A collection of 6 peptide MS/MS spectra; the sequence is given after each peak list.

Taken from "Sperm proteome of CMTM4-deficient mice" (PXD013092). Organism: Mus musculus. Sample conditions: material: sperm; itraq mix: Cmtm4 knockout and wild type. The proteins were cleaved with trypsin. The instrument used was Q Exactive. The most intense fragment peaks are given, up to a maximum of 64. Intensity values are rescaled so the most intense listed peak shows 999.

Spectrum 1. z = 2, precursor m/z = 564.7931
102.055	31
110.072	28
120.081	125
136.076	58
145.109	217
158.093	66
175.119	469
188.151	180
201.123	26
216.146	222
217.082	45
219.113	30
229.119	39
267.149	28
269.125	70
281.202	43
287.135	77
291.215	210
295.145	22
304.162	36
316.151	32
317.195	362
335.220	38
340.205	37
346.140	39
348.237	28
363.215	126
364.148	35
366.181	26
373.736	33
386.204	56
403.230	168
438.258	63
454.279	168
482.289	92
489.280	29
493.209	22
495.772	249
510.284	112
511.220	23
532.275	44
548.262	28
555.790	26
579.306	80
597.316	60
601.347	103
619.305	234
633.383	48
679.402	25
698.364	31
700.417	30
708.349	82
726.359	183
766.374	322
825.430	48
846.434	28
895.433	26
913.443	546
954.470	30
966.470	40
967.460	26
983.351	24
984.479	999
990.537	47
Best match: (itraq4)-AFFSEVER, probability 0.99
Chemical formula: C49[13C]3H77N12[15N]O15; Backbone bonds with an ion: 7 of 7; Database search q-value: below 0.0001; Protein: Proliferation-associated protein 2G4 (Pa2g4, P50580); Protein positions: 264-271; Species: Mus musculus; Neutral mass: 1127.572 Da; Stretches of unproven order: none
Explained peaks:
102.06  immonium E
120.08  immonium F
145.11  whole tag
158.09  y(1)-NH3
175.12  y(1)
188.15  a(1)
201.12  internal EV-CO
216.15  b(1)
217.08  internal SE
229.12  internal EV
267.15  internal FF-CO
287.14  y(2)-NH3
295.15  internal FF
304.16  y(2)
316.15  internal SEV
335.22  a(2)
346.14  internal FSE-H2O
363.22  b(2)
364.15  internal FSE
386.20  y(3)-NH3
403.23  y(3)
482.29  a(3)
510.28  b(3)
511.22  internal FFSE
532.28  y(4)
555.79  prec-H2O^2
579.31  b(4)-H2O
597.32  b(4)
619.31  y(5)
698.36  a(5)
708.35  b(5)-H2O
726.36  b(5)
766.37  y(6)
825.43  b(6)
895.43  y(7)-H2O
913.44  y(7)
954.47  b(7)

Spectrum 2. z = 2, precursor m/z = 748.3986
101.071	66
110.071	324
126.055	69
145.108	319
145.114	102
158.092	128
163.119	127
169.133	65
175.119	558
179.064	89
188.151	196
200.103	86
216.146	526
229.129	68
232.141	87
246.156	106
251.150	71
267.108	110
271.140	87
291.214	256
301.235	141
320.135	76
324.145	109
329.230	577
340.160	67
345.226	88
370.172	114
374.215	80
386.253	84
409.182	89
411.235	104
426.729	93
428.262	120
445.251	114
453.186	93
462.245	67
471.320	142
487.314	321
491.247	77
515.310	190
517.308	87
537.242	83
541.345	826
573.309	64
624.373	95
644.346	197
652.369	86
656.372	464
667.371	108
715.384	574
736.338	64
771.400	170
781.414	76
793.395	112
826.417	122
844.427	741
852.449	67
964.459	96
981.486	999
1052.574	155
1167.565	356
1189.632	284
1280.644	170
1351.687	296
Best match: (itraq4)-ALWHEAAQAQAR, probability 0.99
Chemical formula: C63[13C]3H102N21[15N]O18; Backbone bonds with an ion: 11 of 11; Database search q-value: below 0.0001; Neutral mass: 1494.783 Da; Stretches of unproven order: none
Explained peaks:
101.07  immonium Q
110.07  immonium H
145.11  whole tag
158.09  y(1)-NH3
175.12  y(1)
188.15  a(1)
200.10  internal AQ
216.15  b(1)
229.13  y(2)-NH3
246.16  y(2)
267.11  internal HE
271.14  internal AAQ
301.24  a(2)
324.15  internal WH
329.23  b(2)
374.22  y(3)
409.18  internal HEAA
426.73  b(6)^2
445.25  y(4)
453.19  internal WHE
462.25  b(7)^2
487.31  a(3)
491.25  y(9)^2
515.31  b(3)
573.31  y(5)
624.37  a(4)
644.35  y(6)
652.37  b(4)
715.38  y(7)
781.41  b(5)
826.42  y(8)-H2O
844.43  y(8)
852.45  b(6)
964.46  y(9)-NH3
981.49  y(9)
1167.57  y(10)
1280.64  y(11)

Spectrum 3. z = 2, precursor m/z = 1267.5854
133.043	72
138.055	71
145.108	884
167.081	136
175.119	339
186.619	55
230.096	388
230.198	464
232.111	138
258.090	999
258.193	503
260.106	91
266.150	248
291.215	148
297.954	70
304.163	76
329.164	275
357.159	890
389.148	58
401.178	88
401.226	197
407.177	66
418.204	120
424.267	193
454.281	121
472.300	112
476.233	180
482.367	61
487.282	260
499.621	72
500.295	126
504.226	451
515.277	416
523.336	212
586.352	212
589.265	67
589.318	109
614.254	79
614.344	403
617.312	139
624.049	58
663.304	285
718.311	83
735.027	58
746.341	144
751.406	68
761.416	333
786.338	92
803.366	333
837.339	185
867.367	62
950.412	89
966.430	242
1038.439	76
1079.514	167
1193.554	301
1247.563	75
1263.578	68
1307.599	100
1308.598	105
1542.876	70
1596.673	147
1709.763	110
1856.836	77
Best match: (itraq4)-LPC(cam)VFIC(cam)ENNLYGM(ox)GTSNER, probability 0.90
Chemical formula: C104[13C]3H168N29[15N]O35S3; Backbone bonds with an ion: 9 of 19; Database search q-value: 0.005; Protein: Pyruvate dehydrogenase E1 component subunit alpha, testis-specific form, mitochondrial (Pdha2, P35487); Protein positions: 217-236; Species: Mus musculus; Neutral mass: 2533.156 Da; Stretches of unproven order: P2-C3, I6-Y12, G13-M14, G15-S17
Explained peaks:
133.04  immonium C(cam)
145.11  whole tag
175.12  y(1)
230.20  a(1)
258.19  b(1)
304.16  y(2)
357.16  internal PC(cam)V
401.18  y(3)-NH3
407.18  internal C(cam)VF
418.20  y(3)
487.28  a(3)
504.23  internal PC(cam)VF
515.28  b(3)
586.35  a(4)
589.27  y(5)-NH3
614.34  b(4)
617.31  internal PC(cam)VFI
663.30  y(6)
746.34  y(7)-CH4SO
761.42  b(5)
803.37  y(8)-CH4SO
867.37  y(8)
966.43  y(9)-CH4SO
1079.51  y(10)-CH4SO
1193.55  y(11)-CH4SO
1307.60  y(12)-CH4SO
1308.60  y(12)-CH4SO isotope
1596.67  y(14)-CH4SO
1709.76  y(15)-CH4SO

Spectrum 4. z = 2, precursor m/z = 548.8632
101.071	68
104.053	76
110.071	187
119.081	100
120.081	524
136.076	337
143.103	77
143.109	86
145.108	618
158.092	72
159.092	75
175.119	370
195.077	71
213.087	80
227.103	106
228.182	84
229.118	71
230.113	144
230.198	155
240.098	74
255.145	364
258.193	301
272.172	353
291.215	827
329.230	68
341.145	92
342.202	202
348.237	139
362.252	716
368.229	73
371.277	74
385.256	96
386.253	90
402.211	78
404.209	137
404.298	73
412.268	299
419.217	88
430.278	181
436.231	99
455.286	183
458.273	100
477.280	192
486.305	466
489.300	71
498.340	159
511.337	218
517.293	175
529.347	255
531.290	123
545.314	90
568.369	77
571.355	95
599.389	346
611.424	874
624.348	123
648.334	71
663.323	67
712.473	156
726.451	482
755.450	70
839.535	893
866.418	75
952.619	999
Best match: (itraq4)-IIDLIIPR, probability 0.99
Chemical formula: C49[13C]3H93N12[15N]O12; Backbone bonds with an ion: 7 of 7; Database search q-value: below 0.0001; Protein: Delta-1-pyrroline-5-carboxylate synthase (Aldh18a1, Q9Z110); Protein positions: 551-558; Species: Mus musculus; Neutral mass: 1095.712 Da; Stretches of unproven order: none
Explained peaks:
145.11  whole tag
158.09  y(1)-NH3
175.12  y(1)
230.20  a(1)
255.15  y(2)-NH3
258.19  b(1)
272.17  y(2)
342.20  internal IDL
368.23  y(3)-NH3
371.28  b(2)
385.26  y(3)
455.29  internal IDLI
486.31  b(3)
498.34  y(4)
599.39  b(4)
611.42  y(5)
712.47  b(5)
726.45  y(6)
839.54  y(7)

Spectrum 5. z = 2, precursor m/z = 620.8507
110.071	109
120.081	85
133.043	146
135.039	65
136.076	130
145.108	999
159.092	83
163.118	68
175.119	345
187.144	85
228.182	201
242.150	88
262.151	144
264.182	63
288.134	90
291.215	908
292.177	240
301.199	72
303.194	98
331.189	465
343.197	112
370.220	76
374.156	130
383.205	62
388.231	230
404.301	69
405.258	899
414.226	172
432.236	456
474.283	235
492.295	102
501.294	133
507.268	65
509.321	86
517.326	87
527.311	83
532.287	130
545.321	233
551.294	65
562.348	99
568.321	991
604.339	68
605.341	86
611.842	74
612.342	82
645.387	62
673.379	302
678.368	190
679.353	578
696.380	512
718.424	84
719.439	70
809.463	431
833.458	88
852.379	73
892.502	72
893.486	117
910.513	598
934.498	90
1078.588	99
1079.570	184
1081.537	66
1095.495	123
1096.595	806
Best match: (itraq4)-WTIQYNK(itraq4), probability 0.99
Chemical formula: C53[13C]6H89N13[15N]2O14; Backbone bonds with an ion: 6 of 6; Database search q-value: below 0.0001; Protein: C-1-tetrahydrofolate synthase, cytoplasmic (Mthfd1, Q922D8); Protein positions: 303-309; Species: Mus musculus; Neutral mass: 1239.687 Da; Stretches of unproven order: none
Explained peaks:
136.08  immonium Y
145.11  whole tag
159.09  immonium W
242.15  internal IQ
291.22  y(1)
303.19  a(1)
331.19  b(1)
343.20  internal TIQ
388.23  y(2)-NH3
405.26  y(2)
414.23  b(2)-H2O
432.24  b(2)
517.33  a(3)
527.31  b(3)-H2O
545.32  b(3)
551.29  y(3)-NH3
568.32  y(3)
611.84  prec-H2O^2
612.34  prec-NH3^2
645.39  a(4)
673.38  b(4)
678.37  y(4)-H2O
679.35  y(4)-NH3
696.38  y(4)
809.46  y(5)
892.50  y(6)-H2O
893.49  y(6)-NH3
910.51  y(6)

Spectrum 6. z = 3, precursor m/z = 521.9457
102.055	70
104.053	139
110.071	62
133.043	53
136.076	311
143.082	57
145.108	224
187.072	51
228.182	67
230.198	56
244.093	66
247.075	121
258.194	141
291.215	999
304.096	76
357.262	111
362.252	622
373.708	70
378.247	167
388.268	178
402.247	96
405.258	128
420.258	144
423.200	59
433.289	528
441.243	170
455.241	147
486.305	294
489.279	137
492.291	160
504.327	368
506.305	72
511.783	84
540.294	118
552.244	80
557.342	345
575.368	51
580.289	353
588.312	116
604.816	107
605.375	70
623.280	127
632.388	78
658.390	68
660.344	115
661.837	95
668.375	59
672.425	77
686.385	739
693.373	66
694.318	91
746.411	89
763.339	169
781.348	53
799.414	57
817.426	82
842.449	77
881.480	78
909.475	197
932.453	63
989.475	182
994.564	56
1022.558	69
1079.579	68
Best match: (itraq4)-LVEAEMDGAAAAK(itraq4), probability 0.99
Chemical formula: C61[13C]6H114N16[15N]2O22S; Backbone bonds with an ion: 12 of 12; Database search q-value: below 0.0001; Neutral mass: 1562.815 Da; Stretches of unproven order: none
Explained peaks:
102.06  immonium E
104.05  immonium M
143.08  internal AA
145.11  whole tag
230.20  a(1)
244.09  internal DGA
247.08  internal MD
258.19  b(1)
291.22  y(1)
304.10  internal MDG
357.26  b(2)
362.25  y(2)
433.29  y(3)
486.31  b(3)
504.33  y(4)
557.34  b(4)
575.37  y(5)
632.39  y(6)
658.39  a(5)
668.38  b(5)-H2O
686.39  b(5)
799.41  b(6)-H2O
817.43  b(6)
932.45  b(7)
989.48  b(8)